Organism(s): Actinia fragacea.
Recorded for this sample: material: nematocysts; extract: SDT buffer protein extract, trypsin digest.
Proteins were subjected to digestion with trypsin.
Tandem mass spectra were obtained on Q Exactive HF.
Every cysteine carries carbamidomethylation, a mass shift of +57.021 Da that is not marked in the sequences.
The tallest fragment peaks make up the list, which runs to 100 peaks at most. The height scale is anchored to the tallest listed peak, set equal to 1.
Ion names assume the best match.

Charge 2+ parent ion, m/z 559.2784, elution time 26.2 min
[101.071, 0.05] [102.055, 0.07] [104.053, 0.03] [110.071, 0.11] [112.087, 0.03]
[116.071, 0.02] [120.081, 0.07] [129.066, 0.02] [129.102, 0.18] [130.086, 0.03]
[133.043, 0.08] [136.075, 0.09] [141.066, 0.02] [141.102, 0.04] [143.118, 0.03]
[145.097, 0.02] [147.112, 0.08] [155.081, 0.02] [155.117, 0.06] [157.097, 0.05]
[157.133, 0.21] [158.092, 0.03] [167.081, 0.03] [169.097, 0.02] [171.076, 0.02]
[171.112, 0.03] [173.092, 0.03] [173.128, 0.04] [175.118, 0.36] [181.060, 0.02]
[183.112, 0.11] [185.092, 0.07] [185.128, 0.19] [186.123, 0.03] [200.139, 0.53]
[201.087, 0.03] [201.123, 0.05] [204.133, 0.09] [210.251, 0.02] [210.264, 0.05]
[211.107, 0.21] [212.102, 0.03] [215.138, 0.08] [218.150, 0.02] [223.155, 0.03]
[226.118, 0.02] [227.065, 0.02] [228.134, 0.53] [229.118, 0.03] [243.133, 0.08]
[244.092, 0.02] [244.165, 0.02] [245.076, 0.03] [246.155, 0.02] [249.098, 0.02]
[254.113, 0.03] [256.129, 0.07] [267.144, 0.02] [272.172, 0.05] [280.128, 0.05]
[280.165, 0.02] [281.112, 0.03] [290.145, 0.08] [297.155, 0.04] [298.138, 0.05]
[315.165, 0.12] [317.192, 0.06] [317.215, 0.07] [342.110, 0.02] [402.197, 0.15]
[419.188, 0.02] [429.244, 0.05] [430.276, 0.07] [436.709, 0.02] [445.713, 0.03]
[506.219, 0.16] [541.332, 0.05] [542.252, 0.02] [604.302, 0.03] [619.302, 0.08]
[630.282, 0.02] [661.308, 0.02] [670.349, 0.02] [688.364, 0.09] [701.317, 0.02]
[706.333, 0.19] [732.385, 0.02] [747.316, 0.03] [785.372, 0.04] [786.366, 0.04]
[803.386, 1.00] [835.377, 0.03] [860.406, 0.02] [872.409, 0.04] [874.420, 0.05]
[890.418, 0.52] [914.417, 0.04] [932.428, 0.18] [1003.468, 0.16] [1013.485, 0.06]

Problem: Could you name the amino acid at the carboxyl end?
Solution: Arginine, R.

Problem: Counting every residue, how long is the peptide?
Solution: 10 residues.

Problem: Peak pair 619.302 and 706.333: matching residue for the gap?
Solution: Observed 87.031, residue mass 87.032, matched to serine (S).

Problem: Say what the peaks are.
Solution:
803.39 y_7
228.13 b_2
200.14 a_2
890.42 y_8
175.12 y_1
211.11 b_2-NH3
706.33 y_6
506.22 y_4
402.20 y_7²⁺
315.17 b_3
183.11 LS-H2O internal
619.30 y_5
290.15 y_2
185.09 SP internal
102.06 immonium E
298.14 b_3-NH3
157.10 SP-CO internal
201.12 LS internal
785.37 y_7-H2O
786.37 y_7-NH3
297.16 b_3-H2O
173.13 LS-CO internal
872.41 y_8-H2O
158.09 y_1-NH3
112.09 immonium R-NH3
167.08 SP-H2O internal
445.71 y_8²⁺
245.08 ED internal
436.71 y_8-H2O²⁺
227.07 ED-H2O internal
419.19 y_3

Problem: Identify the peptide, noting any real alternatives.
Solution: NLSPSISEDR, probability 99%